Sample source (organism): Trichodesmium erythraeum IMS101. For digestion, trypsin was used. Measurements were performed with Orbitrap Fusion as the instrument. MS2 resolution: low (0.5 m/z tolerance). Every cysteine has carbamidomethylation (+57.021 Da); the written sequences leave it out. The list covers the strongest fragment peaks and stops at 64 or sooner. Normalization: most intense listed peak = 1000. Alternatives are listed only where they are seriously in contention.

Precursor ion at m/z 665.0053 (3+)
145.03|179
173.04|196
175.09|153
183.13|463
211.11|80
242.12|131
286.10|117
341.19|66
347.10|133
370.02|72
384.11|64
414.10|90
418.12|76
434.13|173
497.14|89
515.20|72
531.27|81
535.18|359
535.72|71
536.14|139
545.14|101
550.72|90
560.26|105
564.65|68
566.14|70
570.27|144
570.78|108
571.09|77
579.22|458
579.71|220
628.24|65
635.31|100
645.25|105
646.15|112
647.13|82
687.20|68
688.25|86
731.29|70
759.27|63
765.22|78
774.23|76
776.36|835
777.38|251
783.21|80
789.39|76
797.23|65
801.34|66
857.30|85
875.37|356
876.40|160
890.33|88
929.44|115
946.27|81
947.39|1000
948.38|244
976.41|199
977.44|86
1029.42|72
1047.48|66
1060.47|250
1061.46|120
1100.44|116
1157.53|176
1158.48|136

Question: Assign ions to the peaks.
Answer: [(175.09, "y1 +R"), (347.10, "y3 +AT"), (434.13, "y4 +S"), (535.18, "y5 +T"), (776.36, "y7 +LQ"), (875.37, "y8 +V"), (976.41, "y9 +T"), (1047.48, "y10 +A"), (173.04, "b2 +TA"), (286.10, "b3 +L"), (414.10, "b4 +Q"), (545.14, "b5 +M"), (645.25, "y6-18"), (646.15, "y6-17"), (759.27, "y7-17"), (1029.42, "y10-18"), (515.20, "y10-18^2+"), (1157.53, "y12-18"), (579.22, "y12-18^2+"), (801.34, "b8-17"), (857.30, "b9-18"), (1100.44, "b12-18"), (145.03, "a2"), (550.72, "b12-18^2+ or y11-18^2+"), (560.26, "y11^2+ or b12^2+"), (946.27, "b10 or y19^2+"), (777.38, "y7 13C"), (876.40, "y8 13C"), (977.44, "y9 13C"), (1158.48, "y12-18 13C")]

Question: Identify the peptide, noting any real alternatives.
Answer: TALQMGDTGAATVLQTSATR
Reliability: 99%

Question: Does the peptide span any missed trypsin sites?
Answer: Count: 0.

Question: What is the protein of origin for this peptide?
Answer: von Willebrand factor, type A (Tery_1244, Q116I2), residues 369 to 388.